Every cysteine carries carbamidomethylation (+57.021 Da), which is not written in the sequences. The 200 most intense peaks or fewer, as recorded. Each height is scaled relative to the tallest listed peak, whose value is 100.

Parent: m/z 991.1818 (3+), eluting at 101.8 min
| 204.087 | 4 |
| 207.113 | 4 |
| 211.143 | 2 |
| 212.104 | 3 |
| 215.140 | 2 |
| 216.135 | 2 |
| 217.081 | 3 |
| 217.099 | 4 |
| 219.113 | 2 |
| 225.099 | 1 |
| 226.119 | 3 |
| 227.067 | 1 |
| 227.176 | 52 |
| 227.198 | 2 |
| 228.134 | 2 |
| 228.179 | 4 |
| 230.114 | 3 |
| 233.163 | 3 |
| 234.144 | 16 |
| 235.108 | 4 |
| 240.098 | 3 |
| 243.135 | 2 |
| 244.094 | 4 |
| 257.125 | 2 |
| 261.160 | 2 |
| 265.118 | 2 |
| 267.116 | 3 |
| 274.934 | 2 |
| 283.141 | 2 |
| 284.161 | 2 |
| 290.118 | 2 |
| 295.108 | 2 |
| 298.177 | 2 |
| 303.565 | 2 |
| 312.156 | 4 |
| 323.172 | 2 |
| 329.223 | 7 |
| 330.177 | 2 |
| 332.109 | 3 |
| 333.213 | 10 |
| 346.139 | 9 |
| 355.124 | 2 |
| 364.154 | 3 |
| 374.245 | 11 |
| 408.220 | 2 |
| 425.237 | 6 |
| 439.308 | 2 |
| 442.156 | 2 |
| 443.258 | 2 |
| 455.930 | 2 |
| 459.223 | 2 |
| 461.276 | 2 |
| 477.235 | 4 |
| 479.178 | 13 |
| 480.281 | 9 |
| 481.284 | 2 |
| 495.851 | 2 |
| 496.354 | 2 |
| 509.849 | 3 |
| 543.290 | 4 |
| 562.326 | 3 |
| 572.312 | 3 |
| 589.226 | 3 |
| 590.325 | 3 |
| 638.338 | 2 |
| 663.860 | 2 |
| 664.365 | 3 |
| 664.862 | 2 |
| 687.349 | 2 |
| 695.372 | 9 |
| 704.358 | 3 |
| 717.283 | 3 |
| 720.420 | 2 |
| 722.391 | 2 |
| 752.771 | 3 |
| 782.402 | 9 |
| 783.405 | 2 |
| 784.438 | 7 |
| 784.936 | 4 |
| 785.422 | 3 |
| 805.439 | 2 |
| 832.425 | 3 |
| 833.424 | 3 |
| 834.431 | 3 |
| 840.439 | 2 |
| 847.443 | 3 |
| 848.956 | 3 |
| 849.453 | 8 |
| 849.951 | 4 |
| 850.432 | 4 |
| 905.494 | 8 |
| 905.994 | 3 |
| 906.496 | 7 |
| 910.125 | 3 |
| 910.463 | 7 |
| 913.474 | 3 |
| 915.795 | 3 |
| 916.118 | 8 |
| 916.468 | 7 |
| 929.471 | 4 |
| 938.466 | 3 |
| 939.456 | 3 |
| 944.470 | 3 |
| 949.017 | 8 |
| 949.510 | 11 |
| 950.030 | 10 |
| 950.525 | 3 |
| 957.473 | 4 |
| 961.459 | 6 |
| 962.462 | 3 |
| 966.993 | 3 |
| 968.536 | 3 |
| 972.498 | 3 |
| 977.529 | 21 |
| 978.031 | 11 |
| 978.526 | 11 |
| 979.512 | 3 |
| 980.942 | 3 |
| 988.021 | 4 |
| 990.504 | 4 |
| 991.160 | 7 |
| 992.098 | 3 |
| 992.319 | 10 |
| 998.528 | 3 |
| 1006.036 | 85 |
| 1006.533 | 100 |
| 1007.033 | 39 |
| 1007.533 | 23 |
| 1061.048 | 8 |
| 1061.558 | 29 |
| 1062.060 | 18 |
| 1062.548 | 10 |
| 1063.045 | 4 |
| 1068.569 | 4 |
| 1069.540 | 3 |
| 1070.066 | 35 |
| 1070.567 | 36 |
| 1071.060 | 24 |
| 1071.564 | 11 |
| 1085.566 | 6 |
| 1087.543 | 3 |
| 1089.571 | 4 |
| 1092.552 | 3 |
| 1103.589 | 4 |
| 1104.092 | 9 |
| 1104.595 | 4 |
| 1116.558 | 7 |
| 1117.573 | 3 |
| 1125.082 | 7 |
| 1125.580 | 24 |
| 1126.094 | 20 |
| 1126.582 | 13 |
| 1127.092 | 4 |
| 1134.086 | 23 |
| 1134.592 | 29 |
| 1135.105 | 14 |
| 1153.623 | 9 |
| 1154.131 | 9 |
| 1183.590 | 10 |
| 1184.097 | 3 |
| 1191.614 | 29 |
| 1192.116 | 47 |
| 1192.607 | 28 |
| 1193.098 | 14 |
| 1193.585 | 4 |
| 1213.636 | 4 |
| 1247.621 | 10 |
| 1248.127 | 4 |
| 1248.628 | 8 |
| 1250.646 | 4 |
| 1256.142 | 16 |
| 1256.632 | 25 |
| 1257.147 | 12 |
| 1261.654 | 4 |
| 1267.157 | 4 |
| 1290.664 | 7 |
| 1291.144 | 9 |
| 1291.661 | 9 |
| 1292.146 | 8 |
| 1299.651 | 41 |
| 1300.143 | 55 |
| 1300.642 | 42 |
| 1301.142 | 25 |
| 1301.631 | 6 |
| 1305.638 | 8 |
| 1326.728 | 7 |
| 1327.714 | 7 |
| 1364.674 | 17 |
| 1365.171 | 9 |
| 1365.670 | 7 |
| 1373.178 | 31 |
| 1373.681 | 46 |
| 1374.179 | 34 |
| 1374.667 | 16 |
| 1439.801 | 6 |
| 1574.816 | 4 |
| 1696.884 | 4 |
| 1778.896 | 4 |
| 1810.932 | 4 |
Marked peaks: y18++ M+1 (1006.533), y18++ (1006.036), y23++ M+1 (1300.143), b2 (227.176), y21++ M+1 (1192.116), y24++ M+1 (1373.681), y23++ M+2 (1300.642), y23++ (1299.651), y18++ M+2 (1007.033), y19++ M+1 (1070.567), y19++ (1070.066), y24++ M+2 (1374.179), y24++ (1373.178), y21++ (1191.614), y19-NH3++ (1061.558), y20++ M+1 (1134.592), y23++ M+3 (1301.142), y20-NH3++ (1125.580), y19++ M+2 (1071.060), y18++ M+3 (1007.533), y20++ (1134.086), y17++ (977.529), y19-NH3++ M+1 (1062.060), y24-NH3++ (1364.674), y2 (234.144), y22++ (1256.142), int FSED (479.178), y17++ M+1 (978.031), b3 (374.245), y17++ M+2 (978.526), y19++ M+3 (1071.564), y3 (333.213), y22-NH3++ (1247.621), y4 (480.281), y7 (782.402), y6 (695.372), y23-NH3++ (1291.144), int FSE-H2O (346.139), y24-NH3++ M+1 (1365.171), y15++ (905.494), y19-H2O++ (1061.048), y22-NH3++ M+2 (1248.628), y16++ (949.017), y11 (1326.728), y20-H2O++ (1125.082), y24-NH3++ M+2 (1365.670), y15++ M+2 (906.496), y13++ (784.438), b8 (961.459), y9 (1085.566), y12 (1439.801), y13++ M+1 (784.936), y10 (1213.636), int FS (235.108), int DQ (244.094), y8 (929.471), int LFSE (477.235), y22-NH3++ M+1 (1248.127), y14 (1696.884), int FS-CO (207.113), y9++ (543.290), int FS-H2O (217.099), b2 M+1 (228.179), int SE (217.081), y14++ (848.956), y15++ M+1 (905.994), int FSE (364.154), int LF-CO (233.163), int SED (332.109), a5 (562.326), b8 M+1 (962.462), b5-H2O (572.312), y11++ M+1 (664.365), b5 (590.325), y7 M+1 (783.405), y14-NH3++ (840.439), y11++ (663.860), y4 M+1 (481.284), y2-H2O (216.135), b4 (461.276), y11++ M+2 (664.862), b4-H2O (443.258), int LE (243.135), int LE-CO (215.140), int QQ (257.125), int LF (261.160)
Best match: LLFSEDQQGGSLEQLLQRFSSQFVSK
Match confidence: 99%
Mods: none
Precursor mass error: +5.0 ppm
Share of listed intensity explained: 69%
Backbone bonds with an ion: 22 of 25
Taxon: Homo sapiens
Observed mass: 2970.524 Da
Order not shown by the fragments: S21-Q22, S25-K26

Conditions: The sample material stems from Homo sapiens. Recorded for this sample: strain: U2OS; treatment: hydroxyurea; time: 2 h; extract: His10-SUMO-2 conjugate purification (denaturing). The protease used was trypsin. Fragmented using HCD.